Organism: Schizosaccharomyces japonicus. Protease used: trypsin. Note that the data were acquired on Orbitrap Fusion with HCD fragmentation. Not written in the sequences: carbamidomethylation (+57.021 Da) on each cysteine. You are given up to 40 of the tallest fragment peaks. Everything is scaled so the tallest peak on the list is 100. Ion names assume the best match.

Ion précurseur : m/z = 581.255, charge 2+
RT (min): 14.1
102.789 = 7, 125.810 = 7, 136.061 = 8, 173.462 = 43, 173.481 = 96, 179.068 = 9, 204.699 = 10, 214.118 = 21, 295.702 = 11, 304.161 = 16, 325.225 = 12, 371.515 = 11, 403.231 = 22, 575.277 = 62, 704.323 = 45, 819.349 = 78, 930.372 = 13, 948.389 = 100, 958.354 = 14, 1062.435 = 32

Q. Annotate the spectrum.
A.
| m/z | ion |
|---|---|
| 304.16 | y2 |
| 403.23 | y3 |
| 575.28 | y5 |
| 704.32 | y6 |
| 819.35 | y7 |
| 948.39 | y8 |
| 1062.44 | y9 |
| 214.12 | b2 |
| 930.37 | y8-H2O |

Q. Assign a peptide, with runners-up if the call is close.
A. VNEDEGDVER
Confidence: 99%
Alternative assignments: none

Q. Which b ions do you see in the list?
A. b2.